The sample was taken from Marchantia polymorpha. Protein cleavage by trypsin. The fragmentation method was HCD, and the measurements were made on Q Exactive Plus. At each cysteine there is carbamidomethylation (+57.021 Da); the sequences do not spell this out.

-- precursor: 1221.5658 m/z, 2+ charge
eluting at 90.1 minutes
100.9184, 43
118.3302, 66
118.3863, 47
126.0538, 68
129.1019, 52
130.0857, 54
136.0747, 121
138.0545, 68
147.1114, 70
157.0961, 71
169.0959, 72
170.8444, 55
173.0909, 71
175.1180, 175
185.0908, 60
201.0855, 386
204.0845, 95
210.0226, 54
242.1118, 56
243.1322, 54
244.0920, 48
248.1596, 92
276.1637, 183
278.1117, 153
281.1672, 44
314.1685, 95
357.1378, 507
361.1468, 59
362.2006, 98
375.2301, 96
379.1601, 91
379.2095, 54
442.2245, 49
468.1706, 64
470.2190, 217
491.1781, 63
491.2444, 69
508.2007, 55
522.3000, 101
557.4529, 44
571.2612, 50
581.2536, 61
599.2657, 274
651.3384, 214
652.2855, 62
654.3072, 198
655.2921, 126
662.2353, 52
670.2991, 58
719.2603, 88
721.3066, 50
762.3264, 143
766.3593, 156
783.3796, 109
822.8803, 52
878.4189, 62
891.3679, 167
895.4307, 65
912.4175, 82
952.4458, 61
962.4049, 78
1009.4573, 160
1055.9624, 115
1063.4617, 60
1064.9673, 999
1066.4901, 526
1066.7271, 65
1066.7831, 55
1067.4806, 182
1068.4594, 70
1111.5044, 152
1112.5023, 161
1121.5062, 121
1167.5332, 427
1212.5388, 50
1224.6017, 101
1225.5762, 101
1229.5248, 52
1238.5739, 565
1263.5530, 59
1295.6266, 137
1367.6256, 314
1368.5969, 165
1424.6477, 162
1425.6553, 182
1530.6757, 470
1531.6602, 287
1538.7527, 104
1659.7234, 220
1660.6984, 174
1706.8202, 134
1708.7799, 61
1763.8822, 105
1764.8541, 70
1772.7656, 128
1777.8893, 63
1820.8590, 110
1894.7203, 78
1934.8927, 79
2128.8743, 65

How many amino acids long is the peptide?
22 amino acid residues.

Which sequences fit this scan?
EALPSGDLEYEATGGWDEFVTR (probable)

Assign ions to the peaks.
136.07 [Imm-Y], 157.10 [PS-CO internal], 173.09 [a2], 175.12 [y1], 185.09 [PS internal], 201.09 [b2], 242.11 [PSG internal], 243.13 [LE internal], 276.16 [y2], 314.17 [b3], 357.14 [PSGD internal], 375.23 [y3], 470.22 [PSGDL internal], 522.30 [y4], 599.27 [PSGDLE internal], 651.34 [y5], 652.29 [b7-H2O], 670.30 [b7], 766.36 [y6], 783.38 [b8], 912.42 [b9], 952.45 [y7], 1009.46 [y8], 1055.96 [y19-H2O++], 1064.97 [y19++], 1066.49 [y9], 1112.50 [y20-H2O++], 1121.51 [y20++], 1167.53 [y10], 1212.54 [precursor-H2O++], 1238.57 [y11], 1367.63 [y12], 1530.68 [y13], 1659.72 [y14]

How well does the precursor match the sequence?
Since the calculated m/z is 1221.5584, the error works out to +6.0 ppm.

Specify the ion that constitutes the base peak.
The annotation at m/z 1064.9673 is y19++, which stands for the last 19 residues (PSGDLEYEATGGWDEFVTR), charge 2+.

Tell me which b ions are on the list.
b2, b3, b7, b8 and b9.